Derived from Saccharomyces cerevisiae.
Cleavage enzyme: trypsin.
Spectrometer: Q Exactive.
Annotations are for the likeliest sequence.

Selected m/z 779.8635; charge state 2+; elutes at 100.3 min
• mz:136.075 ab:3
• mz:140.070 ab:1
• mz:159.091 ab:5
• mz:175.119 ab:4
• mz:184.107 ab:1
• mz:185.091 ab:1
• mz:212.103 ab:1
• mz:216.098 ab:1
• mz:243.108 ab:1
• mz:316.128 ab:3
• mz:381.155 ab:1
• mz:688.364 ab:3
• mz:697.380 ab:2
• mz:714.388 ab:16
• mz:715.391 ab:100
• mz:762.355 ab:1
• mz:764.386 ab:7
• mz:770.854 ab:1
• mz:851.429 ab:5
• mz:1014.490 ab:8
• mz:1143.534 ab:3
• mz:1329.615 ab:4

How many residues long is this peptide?
Its length is 12 residues.

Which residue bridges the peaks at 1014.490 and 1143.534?
The residue matching the gap of 129.044 is glutamate (E), residue mass 129.043.

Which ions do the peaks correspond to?
175.12 y1, 764.39 y6, 851.43 y7, 1014.49 y8, 1143.53 y9, 1329.62 y10, 212.10 b2-H2O, 770.85 prec-H2O(2+), 136.08 immonium Y, 159.09 immonium W

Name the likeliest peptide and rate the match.
QTWEYSPEYSIR (0.99)